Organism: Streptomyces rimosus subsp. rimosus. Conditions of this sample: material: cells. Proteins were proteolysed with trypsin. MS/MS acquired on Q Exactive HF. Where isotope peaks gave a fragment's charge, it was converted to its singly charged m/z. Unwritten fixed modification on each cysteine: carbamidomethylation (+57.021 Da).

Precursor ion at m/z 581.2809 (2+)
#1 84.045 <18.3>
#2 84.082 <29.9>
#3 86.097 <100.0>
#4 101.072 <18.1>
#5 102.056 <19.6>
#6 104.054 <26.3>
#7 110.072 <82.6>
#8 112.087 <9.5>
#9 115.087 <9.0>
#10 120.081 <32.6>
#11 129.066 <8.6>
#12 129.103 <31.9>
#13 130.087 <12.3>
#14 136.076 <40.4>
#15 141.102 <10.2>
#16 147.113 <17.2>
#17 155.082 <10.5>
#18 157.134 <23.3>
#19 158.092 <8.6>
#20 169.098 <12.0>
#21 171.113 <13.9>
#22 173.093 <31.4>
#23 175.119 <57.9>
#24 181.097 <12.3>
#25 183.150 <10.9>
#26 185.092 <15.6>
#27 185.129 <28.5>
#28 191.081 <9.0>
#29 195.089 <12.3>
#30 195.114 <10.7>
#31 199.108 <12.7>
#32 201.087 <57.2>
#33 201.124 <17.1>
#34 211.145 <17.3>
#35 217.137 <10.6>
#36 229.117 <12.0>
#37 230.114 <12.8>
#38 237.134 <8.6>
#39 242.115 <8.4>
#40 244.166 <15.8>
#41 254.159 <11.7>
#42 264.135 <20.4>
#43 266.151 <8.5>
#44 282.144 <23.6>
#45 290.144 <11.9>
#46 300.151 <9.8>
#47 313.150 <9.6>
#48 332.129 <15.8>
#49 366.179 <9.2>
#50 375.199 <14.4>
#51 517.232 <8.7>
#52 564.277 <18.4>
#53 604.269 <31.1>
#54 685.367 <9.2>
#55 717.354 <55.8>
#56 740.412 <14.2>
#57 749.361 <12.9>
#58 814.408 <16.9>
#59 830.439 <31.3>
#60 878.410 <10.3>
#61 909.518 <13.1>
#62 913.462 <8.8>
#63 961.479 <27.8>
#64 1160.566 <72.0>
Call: AEMLLNDAER (0.99)
Molecular formula: C47H80N14O18S
Matched intensity: 37%
Backbone bonds with an ion: 6 of 9
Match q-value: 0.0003
Protein: protein-glutamate O-methyltransferase (cheR, A0ABY3YYG0)
Organism: Streptomyces rimosus
Measured neutral mass: 1160.547 Da
Annotation:
84.045	imm(E-H2O)
86.097	imm(L/I)
102.056	imm(E)
104.054	imm(M)
112.087	imm(R-NH3)
158.092	y1-NH3
173.093	a2
175.119	y1
201.087	b2
332.129	b3
375.199	y3
604.269	y5
717.354	y6
830.439	y7
961.479	y8